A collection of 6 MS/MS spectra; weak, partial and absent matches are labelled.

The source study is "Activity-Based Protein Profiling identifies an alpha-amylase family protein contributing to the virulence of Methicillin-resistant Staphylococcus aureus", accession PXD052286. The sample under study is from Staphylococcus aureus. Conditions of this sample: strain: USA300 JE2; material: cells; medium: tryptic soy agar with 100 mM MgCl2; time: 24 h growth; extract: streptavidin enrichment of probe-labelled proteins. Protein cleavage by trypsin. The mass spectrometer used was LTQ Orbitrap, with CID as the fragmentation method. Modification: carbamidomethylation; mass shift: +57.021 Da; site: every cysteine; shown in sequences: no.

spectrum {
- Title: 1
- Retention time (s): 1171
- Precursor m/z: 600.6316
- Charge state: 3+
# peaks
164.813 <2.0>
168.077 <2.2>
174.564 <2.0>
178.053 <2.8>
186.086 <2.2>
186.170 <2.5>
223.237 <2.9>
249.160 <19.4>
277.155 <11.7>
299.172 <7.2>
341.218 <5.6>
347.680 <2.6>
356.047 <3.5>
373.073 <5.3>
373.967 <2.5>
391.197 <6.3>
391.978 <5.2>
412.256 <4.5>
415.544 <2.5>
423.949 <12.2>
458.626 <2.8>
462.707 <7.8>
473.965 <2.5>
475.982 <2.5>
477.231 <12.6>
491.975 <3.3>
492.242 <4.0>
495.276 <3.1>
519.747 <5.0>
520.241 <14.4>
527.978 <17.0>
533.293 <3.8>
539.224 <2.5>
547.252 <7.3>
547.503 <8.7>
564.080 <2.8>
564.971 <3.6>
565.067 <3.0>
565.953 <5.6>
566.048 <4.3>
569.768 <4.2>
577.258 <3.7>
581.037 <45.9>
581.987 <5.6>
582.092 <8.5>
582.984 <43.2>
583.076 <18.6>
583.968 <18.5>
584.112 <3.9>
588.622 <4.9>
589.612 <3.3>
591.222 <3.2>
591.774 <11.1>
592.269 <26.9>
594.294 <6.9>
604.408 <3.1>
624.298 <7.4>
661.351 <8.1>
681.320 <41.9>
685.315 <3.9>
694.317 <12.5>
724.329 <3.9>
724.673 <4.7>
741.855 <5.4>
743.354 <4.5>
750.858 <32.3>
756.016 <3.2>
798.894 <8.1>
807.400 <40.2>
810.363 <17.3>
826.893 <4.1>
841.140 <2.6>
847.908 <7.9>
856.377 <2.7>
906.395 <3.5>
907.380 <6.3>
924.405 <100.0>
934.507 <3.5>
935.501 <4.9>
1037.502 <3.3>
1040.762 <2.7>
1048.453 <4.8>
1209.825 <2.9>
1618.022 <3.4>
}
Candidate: NALLNHMNTEQSEAVK via the M+1 peak
Estimated probability: 75%
Alternative assignments: none
Identified fragments: 533.293 y5, 661.351 y6, 694.317 y12++, 750.858 y13++, 807.400 y14++, 186.086 b2, 299.172 b3, 412.256 b4, 569.768 b10++, 826.893 b15++, 685.315 y12-H2O++, 741.855 y13-H2O++, 798.894 y14-NH3++, 168.077 b2-H2O, 594.294 prec-H2O+++

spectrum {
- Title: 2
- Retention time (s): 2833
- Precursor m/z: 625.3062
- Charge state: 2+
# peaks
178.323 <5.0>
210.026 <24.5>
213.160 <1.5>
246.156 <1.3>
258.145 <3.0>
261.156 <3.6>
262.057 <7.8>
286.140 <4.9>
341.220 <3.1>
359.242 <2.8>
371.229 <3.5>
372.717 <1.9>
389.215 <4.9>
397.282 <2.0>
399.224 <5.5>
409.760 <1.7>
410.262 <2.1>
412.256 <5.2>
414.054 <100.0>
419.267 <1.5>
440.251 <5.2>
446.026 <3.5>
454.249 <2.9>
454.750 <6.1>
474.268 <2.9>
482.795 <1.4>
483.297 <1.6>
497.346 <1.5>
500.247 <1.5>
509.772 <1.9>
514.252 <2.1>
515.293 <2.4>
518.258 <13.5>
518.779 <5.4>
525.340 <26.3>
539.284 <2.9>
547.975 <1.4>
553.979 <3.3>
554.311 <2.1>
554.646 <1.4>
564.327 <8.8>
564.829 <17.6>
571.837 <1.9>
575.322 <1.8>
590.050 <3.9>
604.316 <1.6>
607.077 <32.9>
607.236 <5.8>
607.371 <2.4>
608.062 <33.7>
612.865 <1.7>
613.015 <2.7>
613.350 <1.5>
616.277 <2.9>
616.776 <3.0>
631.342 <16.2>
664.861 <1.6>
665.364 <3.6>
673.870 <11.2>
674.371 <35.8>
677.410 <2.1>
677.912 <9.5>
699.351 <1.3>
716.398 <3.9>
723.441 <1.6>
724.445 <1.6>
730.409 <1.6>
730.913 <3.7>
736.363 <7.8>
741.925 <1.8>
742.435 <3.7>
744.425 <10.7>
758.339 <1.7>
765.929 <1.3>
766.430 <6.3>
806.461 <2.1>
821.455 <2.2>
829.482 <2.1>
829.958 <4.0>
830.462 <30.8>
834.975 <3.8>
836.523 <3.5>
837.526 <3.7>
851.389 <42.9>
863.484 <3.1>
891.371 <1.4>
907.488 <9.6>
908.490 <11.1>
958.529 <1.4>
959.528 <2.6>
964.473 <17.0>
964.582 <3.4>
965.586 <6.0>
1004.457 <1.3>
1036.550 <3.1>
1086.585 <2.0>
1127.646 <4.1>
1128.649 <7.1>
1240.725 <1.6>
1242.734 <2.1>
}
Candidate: N[+0.9840]GLIDDFDIAR
Estimated probability: 85%
Alternative assignments: none
Formula: C54H84N14O20; Species: Staphylococcus aureus; Residues the ladder does not order: N1-G2, D6-F7, A10-R11
Identified fragments: 246.156 y2, 359.242 y3, 474.268 y4, 736.363 y6, 851.389 y7, 964.473 y8, 539.284 y9++, 286.140 b3, 399.224 b4, 514.252 b5, 891.371 b8, 1004.457 b9, 758.339 b7-H2O, 258.145 a3, 371.229 a4

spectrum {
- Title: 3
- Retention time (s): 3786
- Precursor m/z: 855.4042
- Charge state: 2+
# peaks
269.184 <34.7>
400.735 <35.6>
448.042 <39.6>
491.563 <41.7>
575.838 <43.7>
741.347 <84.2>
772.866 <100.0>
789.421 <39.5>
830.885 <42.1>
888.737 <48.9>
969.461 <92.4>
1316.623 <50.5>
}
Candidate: GVNDNQLDIEAFDIF
Estimated probability: 60%
Alternative assignments: none
Identified fragments: 741.347 b7, 969.461 b9, 1316.623 b12

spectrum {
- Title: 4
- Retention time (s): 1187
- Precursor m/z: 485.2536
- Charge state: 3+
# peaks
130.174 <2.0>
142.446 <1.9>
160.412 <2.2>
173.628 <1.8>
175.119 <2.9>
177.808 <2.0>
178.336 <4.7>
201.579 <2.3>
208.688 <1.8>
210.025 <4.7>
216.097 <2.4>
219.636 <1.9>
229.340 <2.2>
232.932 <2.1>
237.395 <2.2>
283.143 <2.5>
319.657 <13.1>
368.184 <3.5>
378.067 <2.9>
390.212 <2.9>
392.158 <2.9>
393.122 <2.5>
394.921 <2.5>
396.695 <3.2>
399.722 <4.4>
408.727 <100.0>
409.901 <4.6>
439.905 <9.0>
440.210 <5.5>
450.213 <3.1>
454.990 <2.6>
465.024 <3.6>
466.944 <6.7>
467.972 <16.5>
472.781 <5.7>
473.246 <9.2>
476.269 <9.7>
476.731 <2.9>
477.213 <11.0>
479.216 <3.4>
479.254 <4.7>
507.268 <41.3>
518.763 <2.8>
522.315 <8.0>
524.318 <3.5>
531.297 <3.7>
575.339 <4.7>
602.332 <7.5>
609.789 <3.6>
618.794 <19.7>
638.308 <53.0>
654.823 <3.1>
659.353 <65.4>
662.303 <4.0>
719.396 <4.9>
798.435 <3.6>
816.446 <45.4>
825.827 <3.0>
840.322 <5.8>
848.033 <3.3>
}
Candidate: HIGAQMPGSVTEVK
Estimated probability: 90%
Alternative assignments: none
Formula: C62H104N18O20S; Species: Staphylococcus aureus; Cleavage: one end was not made by the enzyme; Residues the ladder does not order: H1-Q5, T11-K14
Identified fragments: 476.269 y4, 575.339 y5, 719.396 y7, 816.446 y8, 408.727 y8++, 507.268 b5, 638.308 b6, 319.657 b6++, 368.184 b7++, 396.695 b8++, 440.210 b9++, 798.435 y8-H2O, 399.722 y8-H2O++, 479.254 prec-H2O+++

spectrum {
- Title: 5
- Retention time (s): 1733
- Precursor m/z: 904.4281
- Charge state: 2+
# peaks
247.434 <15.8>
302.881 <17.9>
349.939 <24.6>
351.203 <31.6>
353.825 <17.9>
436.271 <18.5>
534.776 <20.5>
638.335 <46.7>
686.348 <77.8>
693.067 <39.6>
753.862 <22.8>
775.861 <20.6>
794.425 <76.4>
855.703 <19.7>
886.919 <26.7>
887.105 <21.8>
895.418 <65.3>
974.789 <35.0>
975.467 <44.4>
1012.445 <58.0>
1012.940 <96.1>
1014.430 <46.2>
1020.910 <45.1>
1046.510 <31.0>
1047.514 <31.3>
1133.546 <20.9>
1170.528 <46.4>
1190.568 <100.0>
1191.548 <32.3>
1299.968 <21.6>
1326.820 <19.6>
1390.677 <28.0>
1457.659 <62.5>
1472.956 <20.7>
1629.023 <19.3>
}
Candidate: GTVCSLGSHDGVGMVFGK
Estimated probability: 90%
Alternative assignments: none
Formula: C76H122N22O25S2; Species: Staphylococcus aureus; Residues the ladder does not order: G1-V3, S5-L6, H9-D10, G11-V12, G13-V15, F16-K18
Identified fragments: 351.203 y3, 638.335 y6, 794.425 y8, 1046.510 y10, 1133.546 y11, 1190.568 y12, 1390.677 y14, 775.861 y15++, 1014.430 b10, 1170.528 b12, 1457.659 b15, 895.418 prec-H2O++, 1047.514 y10 isotope

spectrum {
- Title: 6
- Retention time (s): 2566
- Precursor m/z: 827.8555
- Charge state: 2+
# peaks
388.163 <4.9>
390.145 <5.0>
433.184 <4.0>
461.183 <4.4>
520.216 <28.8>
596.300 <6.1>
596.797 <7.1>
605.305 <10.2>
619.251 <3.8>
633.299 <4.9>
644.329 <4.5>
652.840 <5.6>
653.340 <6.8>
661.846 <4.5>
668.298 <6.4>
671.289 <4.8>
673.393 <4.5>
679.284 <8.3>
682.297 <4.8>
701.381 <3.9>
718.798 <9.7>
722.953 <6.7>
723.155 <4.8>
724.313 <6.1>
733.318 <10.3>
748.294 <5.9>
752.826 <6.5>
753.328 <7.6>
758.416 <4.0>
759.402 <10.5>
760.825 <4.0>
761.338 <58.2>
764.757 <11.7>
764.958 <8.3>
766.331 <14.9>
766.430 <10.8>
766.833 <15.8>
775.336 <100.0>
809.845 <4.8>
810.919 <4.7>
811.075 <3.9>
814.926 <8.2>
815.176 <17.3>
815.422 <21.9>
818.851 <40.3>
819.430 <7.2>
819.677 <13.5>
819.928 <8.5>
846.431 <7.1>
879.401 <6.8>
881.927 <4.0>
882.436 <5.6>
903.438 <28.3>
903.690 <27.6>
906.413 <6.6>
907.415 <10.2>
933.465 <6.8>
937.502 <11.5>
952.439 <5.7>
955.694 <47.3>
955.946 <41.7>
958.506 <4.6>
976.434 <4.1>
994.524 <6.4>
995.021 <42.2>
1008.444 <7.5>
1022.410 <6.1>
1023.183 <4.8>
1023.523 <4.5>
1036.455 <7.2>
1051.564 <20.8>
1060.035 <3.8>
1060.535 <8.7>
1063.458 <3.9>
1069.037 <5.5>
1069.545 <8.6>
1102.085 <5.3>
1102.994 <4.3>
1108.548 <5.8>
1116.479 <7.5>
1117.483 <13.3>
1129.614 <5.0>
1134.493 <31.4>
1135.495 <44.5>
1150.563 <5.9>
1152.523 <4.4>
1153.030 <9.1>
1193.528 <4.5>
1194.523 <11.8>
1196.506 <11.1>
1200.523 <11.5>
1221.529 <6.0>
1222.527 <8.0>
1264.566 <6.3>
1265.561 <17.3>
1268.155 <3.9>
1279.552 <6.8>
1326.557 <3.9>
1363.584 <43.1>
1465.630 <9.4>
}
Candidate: TDIEGMESLSHYWS
Estimated probability: 98%
Alternative assignments: none
Formula: C72H103N17O26S; Species: Staphylococcus aureus; Cleavage: one end was not made by the enzyme; Residues the ladder does not order: T1-E4, G5-M6, S8-L9
Identified fragments: 679.284 y5, 879.401 y7, 1008.444 y8, 1196.506 y10, 976.434 b9, 1063.458 b10, 1200.523 b11, 1363.584 b12, 682.297 b12++, 775.336 b13++, 766.331 b13-H2O++, 818.851 prec-H2O++, 388.163 int SHY, 766.833 b13-H2O++ isotope